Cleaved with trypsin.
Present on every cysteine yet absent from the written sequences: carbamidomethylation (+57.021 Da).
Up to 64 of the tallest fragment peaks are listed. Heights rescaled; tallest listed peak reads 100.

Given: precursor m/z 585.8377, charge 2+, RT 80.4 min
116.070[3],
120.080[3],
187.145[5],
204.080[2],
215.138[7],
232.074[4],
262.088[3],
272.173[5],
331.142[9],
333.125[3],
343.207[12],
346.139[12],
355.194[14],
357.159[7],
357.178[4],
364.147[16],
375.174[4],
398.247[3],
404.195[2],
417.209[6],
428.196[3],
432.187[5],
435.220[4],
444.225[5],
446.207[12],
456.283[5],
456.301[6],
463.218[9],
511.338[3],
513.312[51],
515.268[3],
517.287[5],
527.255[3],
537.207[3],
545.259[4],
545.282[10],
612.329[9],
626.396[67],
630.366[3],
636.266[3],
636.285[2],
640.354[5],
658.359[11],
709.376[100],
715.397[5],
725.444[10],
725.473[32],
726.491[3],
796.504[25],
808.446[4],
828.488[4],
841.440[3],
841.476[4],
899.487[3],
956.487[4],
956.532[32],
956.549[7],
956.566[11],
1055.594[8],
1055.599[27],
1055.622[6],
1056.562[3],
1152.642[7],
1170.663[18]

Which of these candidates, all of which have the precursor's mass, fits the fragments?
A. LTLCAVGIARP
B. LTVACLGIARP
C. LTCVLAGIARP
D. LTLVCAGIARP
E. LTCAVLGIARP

Answer E: LTCAVLGIARP.

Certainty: high
Ions assigned: 116.070 (y1 +P), 272.173 (y2 +R), 343.207 (y3 +A), 456.301 (y4 +I), 513.312 (y5 +G), 626.396 (y6 +L), 725.473 (y7 +V), 796.504 (y8 +A), 956.532 (y9 +C), 215.138 (b2 +LT), 375.174 (b3 +C), 446.207 (b4 +A), 545.282 (b5 +V), 658.359 (b6 +L), 899.487 (b9 +GIA), 1055.599 (b10 +R), 357.159 (b3-H2O), 428.196 (b4-H2O), 527.255 (b5-H2O), 640.354 (b6-H2O), 187.145 (a2), 630.366 (a6), 1170.663 (prec), 204.080 (int. CA-CO), 232.074 (int. CA), 331.142 (int. CAV), 333.125 (int. TCA), 432.187 (int. TCAV), 444.225 (int. CAVL)